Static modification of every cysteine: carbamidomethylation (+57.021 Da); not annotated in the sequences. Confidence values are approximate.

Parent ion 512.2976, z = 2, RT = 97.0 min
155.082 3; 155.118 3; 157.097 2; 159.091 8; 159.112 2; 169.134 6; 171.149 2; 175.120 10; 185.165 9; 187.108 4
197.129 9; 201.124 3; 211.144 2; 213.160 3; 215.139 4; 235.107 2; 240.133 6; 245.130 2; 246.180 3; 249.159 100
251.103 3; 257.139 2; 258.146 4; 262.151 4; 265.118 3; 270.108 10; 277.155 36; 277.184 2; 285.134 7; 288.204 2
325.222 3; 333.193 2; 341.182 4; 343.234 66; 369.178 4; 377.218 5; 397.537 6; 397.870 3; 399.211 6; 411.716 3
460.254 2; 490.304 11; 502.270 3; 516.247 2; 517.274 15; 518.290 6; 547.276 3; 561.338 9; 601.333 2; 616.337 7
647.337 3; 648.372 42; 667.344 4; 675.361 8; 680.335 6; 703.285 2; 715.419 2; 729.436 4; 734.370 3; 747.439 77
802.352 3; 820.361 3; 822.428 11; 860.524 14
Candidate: YLVSAFPVK (prob. 0.99)
Modifications: none
Elemental formula: C51H78N10O12
Theoretical neutral mass: 1022.5801 Da
Mass error: +0.6 ppm
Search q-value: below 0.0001
Protein: histidine kinase (aq_1825, O67686)
Position in protein: 155-163
Taxon: Aquifex aeolicus
Precursor neutral mass: 1022.581 Da
Peak annotations:
155.082 3 "?"; 155.118 3 "?"; 157.097 2 "?"; 159.091 8 "?"; 159.112 2 "internal-VS-CO"; 169.134 6 "internal-PV-CO"; 171.149 2 "?"; 175.120 10 "?"; 185.165 9 "internal-LV-CO"; 187.108 4 "internal-VS"
197.129 9 "internal-PV"; 201.124 3 "?"; 211.144 2 "?"; 213.160 3 "internal-LV"; 215.139 4 "?"; 235.107 2 "?"; 240.133 6 "internal-VSA-H2O"; 245.130 2 "internal-FP"; 246.180 3 "y2+"; 249.159 100 "a2+"
251.103 3 "?"; 257.139 2 "?"; 258.146 4 "internal-VSA"; 262.151 4 "?"; 265.118 3 "?"; 270.108 10 "?"; 277.155 36 "b2+"; 277.184 2 "?"; 285.134 7 "?"; 288.204 2 "?"
325.222 3 "y3-H2O+"; 333.193 2 "?"; 341.182 4 "?"; 343.234 66 "y3+"; 369.178 4 "?"; 377.218 5 "?"; 397.537 6 "?"; 397.870 3 "?"; 399.211 6 "?"; 411.716 3 "?"
460.254 2 "?"; 490.304 11 "y4+"; 502.270 3 "?"; 516.247 2 "?"; 517.274 15 "?"; 518.290 6 "?"; 547.276 3 "?"; 561.338 9 "y5+"; 601.333 2 "?"; 616.337 7 "?"
647.337 3 "?"; 648.372 42 "y6+"; 667.344 4 "?"; 675.361 8 "?"; 680.335 6 "?"; 703.285 2 "?"; 715.419 2 "?"; 729.436 4 "y7-H2O+"; 734.370 3 "?"; 747.439 77 "y7+"
802.352 3 "?"; 820.361 3 "?"; 822.428 11 "?"; 860.524 14 "y8+"
Likely interfering peptide: FHEGYSVVVGVGER [z=3] - y1+ 175.120, b2+ 285.134, y4+ 460.254, y5+ 517.274, y6+ 616.337, b7+ 820.361

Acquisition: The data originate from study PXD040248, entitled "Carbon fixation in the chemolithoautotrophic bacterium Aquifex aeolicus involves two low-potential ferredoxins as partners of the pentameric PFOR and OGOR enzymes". The sample under study is from Aquifex aeolicus. Conditions of this sample: strain: VF5; material: cells; medium: SME mineral medium with thiosulfate under H2/CO2; time: late exponential phase; extract: total protein extract (5% SDS), S-Trap digestion. Cleavage enzyme: trypsin. Tandem mass spectra were obtained on Q Exactive by means of HCD fragmentation.